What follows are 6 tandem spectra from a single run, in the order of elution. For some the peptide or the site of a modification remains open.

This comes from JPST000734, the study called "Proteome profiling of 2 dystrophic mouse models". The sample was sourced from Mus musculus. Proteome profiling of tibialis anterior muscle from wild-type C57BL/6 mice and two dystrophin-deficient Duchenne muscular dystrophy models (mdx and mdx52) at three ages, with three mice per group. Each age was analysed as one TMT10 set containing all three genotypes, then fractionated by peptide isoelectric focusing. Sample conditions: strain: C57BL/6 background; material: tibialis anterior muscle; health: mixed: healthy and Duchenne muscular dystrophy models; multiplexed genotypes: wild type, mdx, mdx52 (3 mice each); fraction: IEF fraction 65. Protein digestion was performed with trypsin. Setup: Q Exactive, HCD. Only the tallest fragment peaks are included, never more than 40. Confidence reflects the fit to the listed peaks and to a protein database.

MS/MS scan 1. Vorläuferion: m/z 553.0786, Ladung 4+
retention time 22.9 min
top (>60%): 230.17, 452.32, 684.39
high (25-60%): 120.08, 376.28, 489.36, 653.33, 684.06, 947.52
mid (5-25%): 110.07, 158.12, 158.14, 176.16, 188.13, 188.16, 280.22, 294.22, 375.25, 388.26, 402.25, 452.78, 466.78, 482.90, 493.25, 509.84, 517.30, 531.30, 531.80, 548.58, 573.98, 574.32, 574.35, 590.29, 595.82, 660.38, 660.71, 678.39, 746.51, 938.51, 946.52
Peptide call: [+229.1629]-K[+229.1629]SEEEEDGK[+229.1629]LK[+229.1629] with an M+1 precursor
Reliability: confident, 99%
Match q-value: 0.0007 | Observed mass: 2208.285 Da (M+1 peak)
Peak identities: 230.17 tag ion; 452.32 y4^2+; 653.33 b7^2+; 376.28 y1; 489.36 y2; 466.78 b4^2+; 402.25 b3^2+; 548.58 precursor-NH3^4+; 595.82 b6^2+; 294.22 b1^2+; 574.35 y6^2+; 574.32 b9^3+ isotope; 509.84 y5^2+; 531.80 b5^2+ isotope; 531.30 b5^2+; 573.98 b9^3+

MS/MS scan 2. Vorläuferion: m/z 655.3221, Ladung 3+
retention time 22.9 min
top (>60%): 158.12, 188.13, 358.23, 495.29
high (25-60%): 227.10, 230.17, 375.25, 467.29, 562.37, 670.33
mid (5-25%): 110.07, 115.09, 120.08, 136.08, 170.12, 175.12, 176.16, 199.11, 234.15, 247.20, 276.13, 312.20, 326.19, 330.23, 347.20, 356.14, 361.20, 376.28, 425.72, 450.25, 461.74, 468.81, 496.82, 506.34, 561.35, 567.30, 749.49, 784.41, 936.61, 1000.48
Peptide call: [+229.1629]-QHPEEASERGYFQR with an M+1 precursor
Reliability: probable, 85%
Competing matches: another sequence or form (unlikely, 15%)
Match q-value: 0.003 | Observed mass: 1962.944 Da (M+1 peak)
Peak identities: 495.29 b2; 358.23 b1; 467.29 a2; 670.33 y5; 230.17 tag ion; 227.10 PE internal; 175.12 y1; 361.20 b4^2+; 330.23 a1; 356.14 PEE internal; 110.07 Imm-H; 199.11 PE-CO internal; 425.72 b5^2+; 120.08 Imm-F; 450.25 y3; 136.08 Imm-Y; 276.13 FQ internal

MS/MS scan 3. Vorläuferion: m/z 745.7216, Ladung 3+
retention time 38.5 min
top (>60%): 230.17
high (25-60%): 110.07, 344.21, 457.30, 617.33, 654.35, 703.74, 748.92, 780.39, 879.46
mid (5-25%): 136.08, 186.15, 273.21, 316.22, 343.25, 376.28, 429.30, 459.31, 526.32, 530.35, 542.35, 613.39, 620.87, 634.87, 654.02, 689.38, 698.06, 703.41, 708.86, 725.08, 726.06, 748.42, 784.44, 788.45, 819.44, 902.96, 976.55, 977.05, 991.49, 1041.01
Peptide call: none found
Observed mass: 2234.143 Da

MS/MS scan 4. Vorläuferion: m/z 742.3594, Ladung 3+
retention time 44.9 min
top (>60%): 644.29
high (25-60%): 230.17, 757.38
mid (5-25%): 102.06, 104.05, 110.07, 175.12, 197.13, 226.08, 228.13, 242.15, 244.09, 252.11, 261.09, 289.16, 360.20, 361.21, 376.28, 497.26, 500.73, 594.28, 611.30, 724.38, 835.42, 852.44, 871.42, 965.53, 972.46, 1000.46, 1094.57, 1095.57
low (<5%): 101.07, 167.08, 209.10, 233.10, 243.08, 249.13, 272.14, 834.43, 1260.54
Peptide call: [+229.1629]-MEGD[-18.0106]LNEMEIQLNHANR
Reliability: likely, 80%
Competing matches: [+229.1629]-ME[-18.0106]GDLNEMEIQLNHANR (unlikely, 10%)
Observed mass: 2224.056 Da
Peak identities for the first candidate: 644.29 b4; 230.17 tag ion; 757.38 b5; 871.42 b6; 175.12 y1; 1000.46 b7; 852.44 y7; 611.30 y5; 724.38 y6; 110.07 Imm-H; 360.20 y3; 102.06 Imm-E; 104.05 Imm-M; 497.26 y4; 244.09 NE internal; 226.08 NE-H2O internal; 965.53 y8; 289.16 y2; 835.42 y7-NH3; 594.28 y5-NH3; 261.09 EM internal; 361.21 b1; 1095.57 y9 isotope; 228.13 LN internal; 972.46 a7; 252.11 NH internal; 1094.57 y9; 242.15 IQ internal; 272.14 y2-NH3; 1260.54 b9; 209.10 HA internal; 233.10 EM-CO internal; 243.08 EM-H2O internal; 101.07 Imm-Q; 249.13 y4^2+

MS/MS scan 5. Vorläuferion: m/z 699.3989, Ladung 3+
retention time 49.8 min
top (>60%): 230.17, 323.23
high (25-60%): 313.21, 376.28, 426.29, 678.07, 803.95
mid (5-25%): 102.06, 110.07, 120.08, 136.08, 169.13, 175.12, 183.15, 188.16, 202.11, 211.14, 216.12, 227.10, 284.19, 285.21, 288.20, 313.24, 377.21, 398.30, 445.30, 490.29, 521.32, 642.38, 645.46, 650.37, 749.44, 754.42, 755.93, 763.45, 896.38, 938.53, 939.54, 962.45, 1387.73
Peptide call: [+229.1629]-M[+15.9949]LPPEIELD[-18.0106]ADLRK[+229.1629]
Reliability: unlikely, 20%
Competing matches: [+229.1629]-M[+15.9949]LPPEIELDAD[-18.0106]LRK[+229.1629] (unlikely, 20%); another sequence or form (possible, 60%)
Observed mass: 2095.175 Da
Peak identities for the first candidate: 230.17 tag ion; 323.23 y3^2+; 678.07 precursor-CH4SO^3+; 376.28 y1; 426.29 b2-CH4SO; 803.95 y12^2+; 645.46 y3; 642.38 y9^2+; 749.44 b5-CH4SO; 377.21 b1; 521.32 y7^2+; 102.06 Imm-E; 490.29 b2; 1387.73 b11-CH4SO

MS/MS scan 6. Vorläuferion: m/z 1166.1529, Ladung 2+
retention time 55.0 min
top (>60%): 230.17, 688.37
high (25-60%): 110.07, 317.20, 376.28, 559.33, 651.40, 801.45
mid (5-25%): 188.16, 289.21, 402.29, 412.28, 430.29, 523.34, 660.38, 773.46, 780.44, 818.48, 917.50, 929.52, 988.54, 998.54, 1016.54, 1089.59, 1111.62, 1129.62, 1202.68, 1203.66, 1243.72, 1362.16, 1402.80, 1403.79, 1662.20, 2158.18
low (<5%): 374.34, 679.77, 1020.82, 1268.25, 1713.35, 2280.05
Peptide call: [+229.1629]-SIEEIQSLITAHEQFK[+229.1629]
Reliability: confident, 99%
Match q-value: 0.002 | Observed mass: 2330.291 Da | Peptide ends: one end was not made by the enzyme
Peak identities: 688.37 b4; 230.17 tag ion; 317.20 b1; 559.33 b3; 376.28 y1; 651.40 y3; 801.45 b5; 110.07 Imm-H; 430.29 b2; 523.34 y2; 402.29 a2; 917.50 y5; 289.21 a1; 1016.54 b7; 1089.59 y7; 929.52 b6; 1111.62 b8-H2O; 988.54 y6; 998.54 b7-H2O; 1402.80 y10; 660.38 a4; 780.44 y4; 412.28 b2-H2O; 1202.68 y8; 1129.62 b8; 773.46 a5